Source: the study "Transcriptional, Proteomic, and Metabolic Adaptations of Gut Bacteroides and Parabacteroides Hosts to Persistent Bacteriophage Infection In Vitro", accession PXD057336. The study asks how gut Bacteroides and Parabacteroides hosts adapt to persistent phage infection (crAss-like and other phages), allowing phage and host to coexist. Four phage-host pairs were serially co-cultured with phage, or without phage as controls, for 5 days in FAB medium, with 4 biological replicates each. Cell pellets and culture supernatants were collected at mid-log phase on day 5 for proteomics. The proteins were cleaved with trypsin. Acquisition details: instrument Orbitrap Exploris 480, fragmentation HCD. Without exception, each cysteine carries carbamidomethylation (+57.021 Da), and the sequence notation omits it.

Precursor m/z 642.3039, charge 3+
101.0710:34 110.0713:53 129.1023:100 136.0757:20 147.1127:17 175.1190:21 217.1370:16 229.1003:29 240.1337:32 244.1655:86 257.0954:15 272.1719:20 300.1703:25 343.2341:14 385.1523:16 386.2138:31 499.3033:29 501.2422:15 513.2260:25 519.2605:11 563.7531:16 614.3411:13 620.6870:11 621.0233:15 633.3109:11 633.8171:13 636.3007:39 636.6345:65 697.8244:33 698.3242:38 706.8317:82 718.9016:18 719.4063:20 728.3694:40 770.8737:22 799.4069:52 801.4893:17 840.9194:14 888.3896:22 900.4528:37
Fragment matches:
175.1190 → y1 +R
272.1719 → y2 +P
386.2138 → y3 +N
501.2422 → y4 +D
728.3694 → y6 +NL
799.4069 → y7 +A
900.4528 → y8 +T
519.2605 → y9^2 +H
706.8317 → y12^2 +PYD
770.8737 → y13^2 +K
385.1523 → b3 +CIQ[Ammonia-loss]
888.3896 → b7
513.2260 → b8^2 +H
563.7531 → b9^2 +T
697.8244 → y12-H2O^2
698.3242 → y12-NH3^2
636.3007 → prec-H2O^3
636.6345 → prec-NH3^3
240.1337 → internal Q[Ammonia-loss]K
110.0713 → H immonium
136.0757 → Y immonium
Proposed peptides: {"CIQ[Ammonia-loss]KPYDHTANLDNPR": 0.60}
Observed mass: 1923.890 Da